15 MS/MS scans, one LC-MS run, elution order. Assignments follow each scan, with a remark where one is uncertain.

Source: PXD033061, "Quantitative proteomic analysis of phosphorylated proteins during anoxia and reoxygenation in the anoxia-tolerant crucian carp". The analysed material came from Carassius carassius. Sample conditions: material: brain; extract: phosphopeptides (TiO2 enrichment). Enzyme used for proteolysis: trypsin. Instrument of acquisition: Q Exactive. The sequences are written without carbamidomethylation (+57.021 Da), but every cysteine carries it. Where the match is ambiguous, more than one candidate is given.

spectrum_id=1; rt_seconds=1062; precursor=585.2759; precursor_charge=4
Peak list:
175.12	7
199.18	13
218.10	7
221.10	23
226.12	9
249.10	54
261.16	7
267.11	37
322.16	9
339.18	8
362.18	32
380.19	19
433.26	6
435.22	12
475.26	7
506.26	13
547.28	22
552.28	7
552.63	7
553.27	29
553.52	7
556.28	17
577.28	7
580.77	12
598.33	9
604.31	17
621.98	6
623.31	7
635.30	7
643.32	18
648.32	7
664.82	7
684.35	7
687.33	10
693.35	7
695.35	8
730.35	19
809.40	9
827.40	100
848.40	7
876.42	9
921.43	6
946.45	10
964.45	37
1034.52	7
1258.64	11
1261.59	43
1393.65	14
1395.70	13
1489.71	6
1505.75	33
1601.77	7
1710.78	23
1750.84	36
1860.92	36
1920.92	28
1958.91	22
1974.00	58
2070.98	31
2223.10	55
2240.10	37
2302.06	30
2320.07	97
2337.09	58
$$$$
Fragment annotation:
y2+ 261.16
y4+ 435.22
y5+ 506.26
y6+ 643.32
y6++ 322.16
y7+ 730.35
y8+ 827.40
y9+ 964.45
y17+ 1958.91
b2+ 267.11
b3+ 380.19
b14++ 848.40
b16+++ 635.30
y8-H2O+ 809.40
y9-H2O+ 946.45
y12-H3PO4+ 1261.59
y13-H3PO4++ 695.35
y17-H3PO4+ 1860.92
y18-H3PO4+ 1974.00
b2-H2O+ 249.10
b3-H2O+ 362.18
b4-H2O+ 475.26
b5-H2O+ 604.31
p-H2O++++ 580.77
Peptide call: EHLLEQTKS(ph)LDHPSHASSNK (favoured, 80%); else EHLLEQT(ph)KSLDHPSHASSNK (outside chance, 20%)
The peaks do not settle the modification site.
Source protein: Caskin-1 isoform X1 (caskin1, A0A6P6JLB9)

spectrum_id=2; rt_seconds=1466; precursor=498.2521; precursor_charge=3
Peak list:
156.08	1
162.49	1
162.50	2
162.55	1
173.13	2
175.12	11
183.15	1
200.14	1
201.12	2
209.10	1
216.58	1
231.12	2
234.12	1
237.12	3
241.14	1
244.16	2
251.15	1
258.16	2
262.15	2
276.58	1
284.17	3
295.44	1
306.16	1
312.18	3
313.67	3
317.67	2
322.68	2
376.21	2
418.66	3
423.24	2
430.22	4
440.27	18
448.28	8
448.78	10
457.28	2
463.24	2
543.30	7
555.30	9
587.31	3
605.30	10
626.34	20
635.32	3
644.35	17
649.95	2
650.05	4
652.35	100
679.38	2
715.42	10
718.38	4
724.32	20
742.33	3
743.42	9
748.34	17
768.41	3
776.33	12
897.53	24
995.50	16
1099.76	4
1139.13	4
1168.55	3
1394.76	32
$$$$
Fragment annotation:
y1+ 175.12
y2+ 312.18
y3+ 440.27
y4+ 555.30
y5+ 652.35
y6++ 376.21
b6+ 742.33
y5-H2O++ 317.67
b4-H3PO4+ 430.22
b5-H3PO4+ 543.30
b6-H3PO4+ 644.35
b6-H2O+ 724.32
b6-H3PO4++ 322.68
b7-H3PO4+ 743.42
Peptide call: RFGS(ph)LTVPDKHR (secure, 98%)
Modified residues: phosphorylation on S4 | Mass error: -0.2 ppm | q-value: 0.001 | Stretches of unproven order: R1-T6

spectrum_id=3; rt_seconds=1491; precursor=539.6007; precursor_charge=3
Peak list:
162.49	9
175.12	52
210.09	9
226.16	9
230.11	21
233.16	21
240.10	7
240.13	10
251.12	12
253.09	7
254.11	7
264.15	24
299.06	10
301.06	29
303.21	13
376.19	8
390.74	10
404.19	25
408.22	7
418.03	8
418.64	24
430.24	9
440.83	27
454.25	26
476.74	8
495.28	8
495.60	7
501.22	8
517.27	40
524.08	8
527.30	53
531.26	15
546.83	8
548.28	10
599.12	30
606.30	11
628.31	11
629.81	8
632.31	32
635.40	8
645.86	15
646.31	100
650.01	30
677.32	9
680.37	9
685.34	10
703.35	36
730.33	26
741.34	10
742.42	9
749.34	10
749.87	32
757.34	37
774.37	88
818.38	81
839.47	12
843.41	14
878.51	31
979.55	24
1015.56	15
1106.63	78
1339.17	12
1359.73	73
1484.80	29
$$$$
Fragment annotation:
y1+ 175.12
y3+ 404.19
y4+ 517.27
y5+ 646.31
y6+ 774.37
y10++ 629.81
b2+ 230.11
b6+ 730.33
b7+ 843.41
y5-H2O+ 628.31
y6-NH3+ 757.34
y11-H2O++ 685.34
y12-NH3++ 749.87
Peptide call: TQEKDQLQELNDR (secure, 99%)
Modified residues: none | Mass error: +0.1 ppm | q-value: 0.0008 | Source protein: Neurofilament light polypeptide-like (LOC113038727, A0A6P6IWQ7) | Stretches of unproven order: T1-Q2, K4-Q6, N11-D12

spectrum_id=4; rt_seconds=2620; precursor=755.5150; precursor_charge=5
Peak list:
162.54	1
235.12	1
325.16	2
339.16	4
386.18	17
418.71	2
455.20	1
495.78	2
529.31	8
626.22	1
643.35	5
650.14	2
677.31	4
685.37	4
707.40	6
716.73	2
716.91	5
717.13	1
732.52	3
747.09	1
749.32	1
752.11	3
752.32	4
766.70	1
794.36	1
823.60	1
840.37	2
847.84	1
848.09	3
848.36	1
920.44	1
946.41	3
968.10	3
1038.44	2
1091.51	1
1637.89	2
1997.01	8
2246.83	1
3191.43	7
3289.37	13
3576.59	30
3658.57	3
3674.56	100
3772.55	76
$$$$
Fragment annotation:
y5+ 529.31
y6+ 643.35
y9++ 495.78
y14+ 1637.89
y17+ 1997.01
b4+ 386.18
b7+ 677.31
b7++ 339.16
b8+ 840.37
b11++ 626.22
b9-H3PO4++ 455.20
b10-H3PO4+ 1038.44
p-NH3^5 752.11
Peptide call: GGRDPGHYS(ph)EDEDS(ph)DTEEYREAKPHINPVTGR (favoured, 80%); else GGRDPGHYS(ph)EDEDSDT(ph)EEYREAKPHINPVTGR (outside chance, 5%)
The peaks do not settle the modification site.

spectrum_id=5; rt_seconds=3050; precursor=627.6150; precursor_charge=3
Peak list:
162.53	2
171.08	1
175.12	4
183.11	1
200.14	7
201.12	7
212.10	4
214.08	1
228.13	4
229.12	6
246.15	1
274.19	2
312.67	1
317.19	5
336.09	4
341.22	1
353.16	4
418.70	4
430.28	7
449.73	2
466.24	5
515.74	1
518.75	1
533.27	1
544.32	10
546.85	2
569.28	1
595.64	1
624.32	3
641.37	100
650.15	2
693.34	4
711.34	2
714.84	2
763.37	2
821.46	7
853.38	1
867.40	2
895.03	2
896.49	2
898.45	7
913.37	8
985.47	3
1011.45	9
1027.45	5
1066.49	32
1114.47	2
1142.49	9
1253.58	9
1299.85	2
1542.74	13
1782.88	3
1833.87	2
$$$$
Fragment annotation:
y1+ 175.12
y2+ 246.15
y3+ 317.19
y4+ 430.28
y5+ 544.32
y6+ 641.37
b4+ 353.16
b5+ 466.24
b8+ 711.34
y6-NH3++ 312.67
y9-H3PO4+ 898.45
y9-H3PO4++ 449.73
b12-H3PO4+ 1011.45
b13-H3PO4+ 1142.49
int. NL-CO 200.14
int. PN 212.10
int. NL 228.13
Peptide call: SAGHLGTSSSGS(ph)MPNLAAR (probable, 90%)
Modified residues: phosphorylation on S12 | Mass error: -0.9 ppm | Source protein: FERM domain-containing protein 4A-like isoform X1 (LOC113118187, A0A6P6RB09) | Stretches of unproven order: S1-H4, G6-S8, S9-M13

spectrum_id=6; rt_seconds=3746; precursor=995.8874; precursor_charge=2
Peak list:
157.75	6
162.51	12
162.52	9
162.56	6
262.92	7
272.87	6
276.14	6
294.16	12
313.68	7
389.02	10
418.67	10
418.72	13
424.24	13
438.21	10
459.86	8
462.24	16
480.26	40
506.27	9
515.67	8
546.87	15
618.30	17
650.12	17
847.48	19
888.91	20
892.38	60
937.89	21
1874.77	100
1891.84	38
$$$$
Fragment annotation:
y4+ 506.27
y7+ 892.38
b3+ 294.16
b5+ 480.26
b3-H2O+ 276.14
b5-H2O+ 462.24
Peptide call: VGHSVSS(ph)PTS(ph)PCEDMIK (uncertain, 40%); else VGHSVS(ph)SPTS(ph)PCEDMIK (outside chance, 25%); else VGHSVS(ph)S(ph)PTSPCEDMIK (outside chance, 10%)
The peaks do not settle the modification site.

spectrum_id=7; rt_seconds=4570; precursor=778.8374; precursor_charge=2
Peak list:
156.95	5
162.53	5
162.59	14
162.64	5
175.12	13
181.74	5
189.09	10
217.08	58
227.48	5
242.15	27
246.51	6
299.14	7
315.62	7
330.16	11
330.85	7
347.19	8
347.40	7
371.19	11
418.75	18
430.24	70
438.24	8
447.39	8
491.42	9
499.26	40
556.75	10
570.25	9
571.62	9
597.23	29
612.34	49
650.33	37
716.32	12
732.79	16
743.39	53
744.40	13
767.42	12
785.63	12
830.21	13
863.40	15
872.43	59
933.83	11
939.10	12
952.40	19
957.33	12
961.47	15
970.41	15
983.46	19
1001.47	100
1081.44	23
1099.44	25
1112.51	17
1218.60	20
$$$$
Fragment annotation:
y1+ 175.12
y4+ 430.24
y5+ 597.23
y8+ 970.41
y9+ 1099.44
b2+ 217.08
b3+ 330.16
b6+ 716.32
y5-H3PO4+ 499.26
y6-H3PO4+ 612.34
y7-H3PO4+ 743.39
y8-H3PO4+ 872.43
y8-H2O+ 952.40
y9-H3PO4+ 1001.47
y9-H2O+ 1081.44
b5-NH3+ 570.25
a2+ 189.09
int. LQ 242.15
int. ELQ 371.19
Peptide call: SELQEEMLS(ph)PASR (secure, 99%)
Modified residues: phosphorylation on S9 | Mass error: +0.8 ppm | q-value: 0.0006 | Source protein: Reticulophagy regulator 2 isoform X1 (retreg2, A0A6P6JLC2) | Stretches of unproven order: S1-E2, M7-L8, P10-S12

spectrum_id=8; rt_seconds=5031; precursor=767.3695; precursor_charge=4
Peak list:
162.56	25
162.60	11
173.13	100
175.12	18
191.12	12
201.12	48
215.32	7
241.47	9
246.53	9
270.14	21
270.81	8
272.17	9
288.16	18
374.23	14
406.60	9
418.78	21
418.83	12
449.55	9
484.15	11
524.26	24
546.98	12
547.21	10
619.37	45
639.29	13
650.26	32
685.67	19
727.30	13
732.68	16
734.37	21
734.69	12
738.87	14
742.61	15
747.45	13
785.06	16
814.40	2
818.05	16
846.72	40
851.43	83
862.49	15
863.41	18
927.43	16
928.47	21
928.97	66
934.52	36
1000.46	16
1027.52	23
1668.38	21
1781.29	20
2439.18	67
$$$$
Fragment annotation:
y1+ 175.12
y2+ 272.17
y5+ 619.37
y6+ 747.45
y6++ 374.23
y7+ 862.49
y15++ 851.43
y17++ 928.47
y23+++ 846.72
b2+ 201.12
b3+ 288.16
y19-H3PO4++ 1027.52
b3-H2O+ 270.14
a2+ 173.13
Peptide call: SLSLQSGELES(ph)PGDKFSGGTFDKPIHPR (favoured, 80%); else SLSLQS(ph)GELESPGDKFSGGTFDKPIHPR (outside chance, 5%)
The peaks do not settle the modification site.
Source protein: Transforming acidic coiled-coil-containing protein 2-like isoform X1 (LOC113056922, A0A6P6L7F4)

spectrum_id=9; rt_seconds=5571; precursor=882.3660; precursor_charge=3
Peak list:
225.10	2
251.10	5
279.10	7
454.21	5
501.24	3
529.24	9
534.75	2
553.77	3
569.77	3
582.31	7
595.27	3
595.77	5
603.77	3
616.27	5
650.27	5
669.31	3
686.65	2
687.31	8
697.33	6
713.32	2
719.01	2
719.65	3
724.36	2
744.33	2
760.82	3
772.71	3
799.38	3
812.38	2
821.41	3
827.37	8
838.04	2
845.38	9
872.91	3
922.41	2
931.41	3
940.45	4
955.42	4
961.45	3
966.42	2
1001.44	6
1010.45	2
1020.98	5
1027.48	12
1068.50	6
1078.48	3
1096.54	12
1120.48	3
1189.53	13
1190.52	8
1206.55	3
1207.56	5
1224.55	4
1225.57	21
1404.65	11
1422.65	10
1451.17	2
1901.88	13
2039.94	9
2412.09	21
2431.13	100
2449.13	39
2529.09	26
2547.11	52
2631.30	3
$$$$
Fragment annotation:
y3+ 454.21
y4+ 582.31
y5+ 697.33
y7+ 955.42
y8+ 1068.50
y8++ 534.75
y12++ 760.82
b2+ 279.10
b4+ 529.24
b5+ 616.27
b6+ 687.31
b7+ 744.33
b8+ 845.38
y10-H3PO4+ 1224.55
y12-H3PO4+ 1422.65
y17-H3PO4++ 966.42
b8-H2O+ 827.37
b9-H2O+ 940.45
b10-H3PO4+ 1027.48
a2+ 251.10
a4+ 501.24
Peptide call: DYLHSAGTIS(ph)PTSS(ph)LEEDKCFK (uncertain, 60%); else DYLHSAGTIS(ph)PTS(ph)SLEEDKCFK (outside chance, 25%); else DYLHSAGTIS(ph)PT(ph)SSLEEDKCFK (outside chance, 10%)
The peaks do not settle the modification site.

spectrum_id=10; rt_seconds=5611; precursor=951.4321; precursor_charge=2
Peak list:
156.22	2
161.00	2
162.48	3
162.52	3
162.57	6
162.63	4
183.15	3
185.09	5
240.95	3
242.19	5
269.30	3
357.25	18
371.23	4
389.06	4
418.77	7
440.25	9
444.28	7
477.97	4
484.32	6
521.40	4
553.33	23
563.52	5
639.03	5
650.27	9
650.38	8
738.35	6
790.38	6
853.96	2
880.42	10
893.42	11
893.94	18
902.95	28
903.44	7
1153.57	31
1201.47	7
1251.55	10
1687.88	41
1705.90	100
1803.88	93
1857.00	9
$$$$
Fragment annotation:
y3+ 357.25
y4+ 444.28
y11+ 1251.55
b2+ 242.19
b3+ 371.23
b4+ 484.32
y11-H3PO4+ 1153.57
b5-H3PO4+ 553.33
b6-H3PO4+ 650.38
Peptide call: KLEIS(ph)PPTS(ph)DTESPLK (outside chance, 35%); else KLEIS(ph)PPTSDT(ph)ESPLK (outside chance, 30%); else KLEIS(ph)PPT(ph)SDTESPLK (outside chance, 15%); else KLEIS(ph)PPTSDTES(ph)PLK (outside chance, 10%)
The peaks do not settle the modification site.
Source protein: Protein AHNAK2-like isoform X1 (LOC113112976, A0A6P6QMW3)

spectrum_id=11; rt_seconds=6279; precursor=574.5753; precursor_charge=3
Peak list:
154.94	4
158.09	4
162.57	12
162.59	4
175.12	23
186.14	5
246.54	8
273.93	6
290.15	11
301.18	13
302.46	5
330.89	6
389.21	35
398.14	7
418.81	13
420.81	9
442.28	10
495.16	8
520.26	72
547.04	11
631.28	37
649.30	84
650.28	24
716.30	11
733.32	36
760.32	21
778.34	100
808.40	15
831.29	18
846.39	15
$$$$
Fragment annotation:
y1+ 175.12
y2+ 290.15
y3+ 389.21
y4+ 520.26
y5+ 649.30
y6+ 778.34
b7+ 831.29
y1-NH3+ 158.09
y5-H2O+ 631.28
y6-H2O+ 760.32
b7-H3PO4+ 733.32
Peptide call: S(ph)KSMTSELEEMVDR (uncertain, 40%); else SKS(ph)MTSELEEMVDR (outside chance, 30%); else SKSMT(ph)SELEEMVDR (outside chance, 15%); else SKSMTS(ph)ELEEMVDR (outside chance, 10%)
The peaks do not settle the modification site.

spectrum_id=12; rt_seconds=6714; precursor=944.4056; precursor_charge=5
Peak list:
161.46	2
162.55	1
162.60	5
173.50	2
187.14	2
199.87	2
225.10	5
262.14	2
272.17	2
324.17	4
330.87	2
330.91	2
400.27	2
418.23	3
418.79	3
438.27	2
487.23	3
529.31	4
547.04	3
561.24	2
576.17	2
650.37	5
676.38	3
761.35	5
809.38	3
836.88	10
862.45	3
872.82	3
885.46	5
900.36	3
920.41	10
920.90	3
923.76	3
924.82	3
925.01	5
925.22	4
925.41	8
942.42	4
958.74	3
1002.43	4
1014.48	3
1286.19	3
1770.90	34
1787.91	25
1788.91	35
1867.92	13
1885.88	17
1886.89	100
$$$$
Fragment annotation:
y2+ 272.17
y3+ 400.27
y4+ 529.31
y5+ 676.38
y6+ 862.45
y12++ 761.35
b2+ 225.10
b3+ 324.17
b4+ 487.23
b8+ 942.42
b33+++ 1286.19
b7-H2O+ 809.38
b8-NH3+ 925.41
p-H3PO4^5 924.82
Peptide call: SHVYKPDDPYLADDMHCAVS(ph)DSEAYHLGQEETDWFEKPR (outside chance, 30%); else SHVYKPDDPYLADDMHCAVSDS(ph)EAYHLGQEETDWFEKPR (outside chance, 30%); else SHVYKPDDPYLADDMHCAVSDSEAY(ph)HLGQEETDWFEKPR (outside chance, 10%); else SHVYKPDDPY(ph)LADDMHCAVSDSEAYHLGQEETDWFEKPR (outside chance, 10%)
The peaks do not settle the modification site.
Source protein: LOW QUALITY PROTEIN: protein bassoon (bsnb, A0A6P6QFA5)

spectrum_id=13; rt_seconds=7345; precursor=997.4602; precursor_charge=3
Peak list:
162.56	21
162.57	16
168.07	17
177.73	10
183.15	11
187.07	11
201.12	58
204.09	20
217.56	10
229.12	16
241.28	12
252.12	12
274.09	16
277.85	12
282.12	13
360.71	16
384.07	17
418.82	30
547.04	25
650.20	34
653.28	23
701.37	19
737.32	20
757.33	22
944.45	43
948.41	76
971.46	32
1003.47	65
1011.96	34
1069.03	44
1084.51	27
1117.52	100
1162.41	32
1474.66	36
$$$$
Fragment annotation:
y8+ 944.45
y11++ 653.28
y13++ 737.32
y18++ 1003.47
y20++ 1117.52
b2+ 229.12
b7+ 757.33
y18-CH4SO++ 971.46
a2+ 201.12
Peptide call: DLGEDNILDGTFARPAPPS(ph)PPQEAQM(ox)K (uncertain, 60%)

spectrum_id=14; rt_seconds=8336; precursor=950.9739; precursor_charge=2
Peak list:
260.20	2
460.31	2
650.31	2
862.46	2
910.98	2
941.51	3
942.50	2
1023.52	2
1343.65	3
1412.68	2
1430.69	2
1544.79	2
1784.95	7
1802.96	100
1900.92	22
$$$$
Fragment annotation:
y2+ 260.20
y4+ 460.31
b9+ 941.51
y8-H3PO4+ 862.46
b13-H3PO4+ 1343.65
b14-H3PO4+ 1430.69
Peptide call: LSLGGERLDFS(ph)ADSLLK (probable, 85%)
Modified residues: phosphorylation on S11 | Mass error: -0.6 ppm | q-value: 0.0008 | Source protein: Glial fibrillary acidic protein (LOC113047237, A0A6P6JXJ1) | Stretches of unproven order: L1-D9, F10-D13, S14-L15, L16-K17

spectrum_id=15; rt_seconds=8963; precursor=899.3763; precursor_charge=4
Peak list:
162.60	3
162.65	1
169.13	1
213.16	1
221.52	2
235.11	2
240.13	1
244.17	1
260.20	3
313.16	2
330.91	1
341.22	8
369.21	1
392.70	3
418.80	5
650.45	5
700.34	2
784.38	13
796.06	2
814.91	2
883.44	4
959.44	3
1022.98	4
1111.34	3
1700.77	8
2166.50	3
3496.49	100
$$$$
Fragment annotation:
y2+ 260.20
y6+ 784.38
y6++ 392.70
y7+ 883.44
y17++ 1022.98
y20+++ 796.06
b3-H3PO4+ 313.16
b9-H3PO4+ 1111.34
Peptide call: KS(ph)DS(ph)EEEEDVIEKAELEEAEDFVHEEELK (uncertain, 60%)